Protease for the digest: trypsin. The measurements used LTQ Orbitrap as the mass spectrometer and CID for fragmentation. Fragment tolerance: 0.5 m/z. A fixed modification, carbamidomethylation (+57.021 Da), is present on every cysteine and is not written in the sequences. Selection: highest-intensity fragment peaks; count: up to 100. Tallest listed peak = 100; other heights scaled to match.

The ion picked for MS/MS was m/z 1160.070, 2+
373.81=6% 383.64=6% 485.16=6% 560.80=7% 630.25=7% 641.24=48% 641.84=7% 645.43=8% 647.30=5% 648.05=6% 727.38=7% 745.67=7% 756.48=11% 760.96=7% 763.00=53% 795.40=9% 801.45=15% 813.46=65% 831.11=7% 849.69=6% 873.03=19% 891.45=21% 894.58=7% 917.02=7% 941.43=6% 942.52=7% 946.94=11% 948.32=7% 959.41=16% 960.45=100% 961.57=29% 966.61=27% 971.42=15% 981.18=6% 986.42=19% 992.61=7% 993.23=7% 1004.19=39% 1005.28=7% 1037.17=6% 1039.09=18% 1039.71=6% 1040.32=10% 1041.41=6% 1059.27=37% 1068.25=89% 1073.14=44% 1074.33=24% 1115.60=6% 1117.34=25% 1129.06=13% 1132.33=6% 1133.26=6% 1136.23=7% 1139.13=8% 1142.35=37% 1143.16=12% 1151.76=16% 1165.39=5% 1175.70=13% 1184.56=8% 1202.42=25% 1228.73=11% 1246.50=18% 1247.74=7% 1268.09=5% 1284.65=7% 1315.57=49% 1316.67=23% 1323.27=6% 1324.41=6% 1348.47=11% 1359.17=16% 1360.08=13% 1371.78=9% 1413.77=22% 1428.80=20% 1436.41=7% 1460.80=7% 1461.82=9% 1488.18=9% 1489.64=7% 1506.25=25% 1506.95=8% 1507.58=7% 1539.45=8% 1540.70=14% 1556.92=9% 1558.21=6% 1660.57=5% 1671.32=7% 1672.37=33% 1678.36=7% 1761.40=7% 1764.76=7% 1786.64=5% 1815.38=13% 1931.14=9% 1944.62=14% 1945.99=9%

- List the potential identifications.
  ALGFGSDDQILEIFGDHESLR (secure, 99%)

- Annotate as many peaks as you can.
  641.24 [y5]; 756.48 [y6]; 813.46 [y7]; 960.45 [y8]; 1202.42 [y10]; 1315.57 [y11]; 1428.80 [y12]; 1556.92 [y13]; 1786.64 [y15]; 1068.25 [y19^2]; 648.05 [b7]; 763.00 [b8]; 891.45 [b9]; 1004.19 [b10]; 1117.34 [b11]; 1246.50 [b12]; 1944.62 [b18]; 795.40 [y7-18]; 1184.56 [y10-18]; 630.25 [b7-18]; 986.42 [b10-18]; 1489.64 [b14-17]; 1660.57 [b16-18]; 1073.14 [b20^2 or y9]; 961.57 [y8+i]; 1005.28 [b10+i]; 1316.67 [y11+i]

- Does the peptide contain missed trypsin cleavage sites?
  No missed cleavages.

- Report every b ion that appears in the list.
  b7, b8, b9, b10, b11, b12 and b18.

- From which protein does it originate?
  DNA-directed RNA polymerase subunit beta (rpoB, A0A2T5IJE2), residues 198 to 218.

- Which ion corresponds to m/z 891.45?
  Peak at m/z 891.45, assigned b9: the first 9 residues (ALGFGSDDQ), charge 1+.